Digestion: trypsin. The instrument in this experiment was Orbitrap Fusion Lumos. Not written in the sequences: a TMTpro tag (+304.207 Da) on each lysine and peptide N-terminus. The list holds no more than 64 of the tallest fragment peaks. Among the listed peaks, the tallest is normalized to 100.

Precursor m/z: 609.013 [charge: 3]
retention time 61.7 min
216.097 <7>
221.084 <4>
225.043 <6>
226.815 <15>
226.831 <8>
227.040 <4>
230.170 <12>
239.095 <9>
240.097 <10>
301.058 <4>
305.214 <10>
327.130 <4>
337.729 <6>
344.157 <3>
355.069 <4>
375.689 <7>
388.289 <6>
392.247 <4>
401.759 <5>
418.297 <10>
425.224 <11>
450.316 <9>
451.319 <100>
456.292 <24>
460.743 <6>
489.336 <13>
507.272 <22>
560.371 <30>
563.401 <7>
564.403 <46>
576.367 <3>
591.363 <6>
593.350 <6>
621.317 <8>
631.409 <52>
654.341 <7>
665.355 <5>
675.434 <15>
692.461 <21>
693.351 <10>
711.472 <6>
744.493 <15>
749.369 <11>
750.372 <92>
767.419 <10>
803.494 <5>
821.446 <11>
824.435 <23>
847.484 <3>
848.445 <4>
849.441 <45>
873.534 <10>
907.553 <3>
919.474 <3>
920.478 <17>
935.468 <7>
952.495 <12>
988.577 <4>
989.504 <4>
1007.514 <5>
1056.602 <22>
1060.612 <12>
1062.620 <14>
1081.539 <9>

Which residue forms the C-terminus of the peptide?
That is arginine (R).

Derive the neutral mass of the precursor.
Subtract 1.00728 from the m/z and multiply the result by 3: 1824.017 Da.

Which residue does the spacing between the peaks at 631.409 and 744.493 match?
Gap of 113.084 observed, consistent with residue mass 113.084 for leucine or isoleucine (L/I).

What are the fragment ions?
456.292 → y4
593.350 → y5
767.419 → y7
824.435 → y8
952.495 → y9
1081.539 → y10
418.297 → b1
489.336 → b2
560.371 → b3
631.409 → b4
744.493 → b5
873.534 → b6
935.468 → y9-NH3
305.214 → cleaved tag

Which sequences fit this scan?
#1 LAAALEQGSSHPLAR 99%

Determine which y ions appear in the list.
y4, y5, y7, y8, y9 and y10.

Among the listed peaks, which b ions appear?
b1, b2, b3, b4, b5 and b6.

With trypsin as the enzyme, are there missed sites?
Count: 0.